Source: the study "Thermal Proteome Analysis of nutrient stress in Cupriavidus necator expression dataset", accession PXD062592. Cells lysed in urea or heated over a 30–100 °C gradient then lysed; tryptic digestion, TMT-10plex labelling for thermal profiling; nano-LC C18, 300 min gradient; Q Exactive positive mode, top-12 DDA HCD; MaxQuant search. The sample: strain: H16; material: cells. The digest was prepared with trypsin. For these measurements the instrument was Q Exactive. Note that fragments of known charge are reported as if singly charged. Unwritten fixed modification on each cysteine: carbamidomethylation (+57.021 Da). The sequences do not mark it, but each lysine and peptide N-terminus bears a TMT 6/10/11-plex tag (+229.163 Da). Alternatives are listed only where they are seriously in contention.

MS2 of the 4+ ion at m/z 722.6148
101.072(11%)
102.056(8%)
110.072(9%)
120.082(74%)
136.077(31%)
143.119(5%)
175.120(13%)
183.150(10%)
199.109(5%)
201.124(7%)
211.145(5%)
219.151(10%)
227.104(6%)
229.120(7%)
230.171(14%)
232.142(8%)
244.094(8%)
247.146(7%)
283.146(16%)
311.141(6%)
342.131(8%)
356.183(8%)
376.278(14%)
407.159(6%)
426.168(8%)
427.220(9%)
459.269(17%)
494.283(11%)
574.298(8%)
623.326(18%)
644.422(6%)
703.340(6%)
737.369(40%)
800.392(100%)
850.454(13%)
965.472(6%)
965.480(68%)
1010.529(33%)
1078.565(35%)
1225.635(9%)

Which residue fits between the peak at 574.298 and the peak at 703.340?
The step is 129.042; glutamate (E) has residue mass 129.043 and matches it.

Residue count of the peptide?
The peptide has 22 residues.

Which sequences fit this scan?
TYENLDLFVFYDQPLPEDVQGR
How sure: 0.99
Runners-up: none

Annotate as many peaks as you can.
101.072 imm. Q; 102.056 imm. E; 120.082 imm. F; 136.077 imm. Y; 175.120 y1; 183.150 PL-CO internal; 199.109 PE-CO internal; 201.124 LD-CO internal; 211.145 PL internal; 219.151 FV-CO internal; 227.104 PE internal; 229.120 LD internal; 230.171 tag ion; 232.142 y2; 244.094 EN internal; 247.146 FV internal; 283.146 FY-CO internal; 311.141 FY internal; 342.131 PED internal; 407.159 YEN internal; 426.168 FYD internal; 459.269 y4; 494.283 b2; 574.298 y5; 623.326 b3; 703.340 y6; 737.369 b4; 800.392 y7; 850.454 b5; 965.480 b6; 1010.529 y9; 1078.565 b7; 1225.635 b8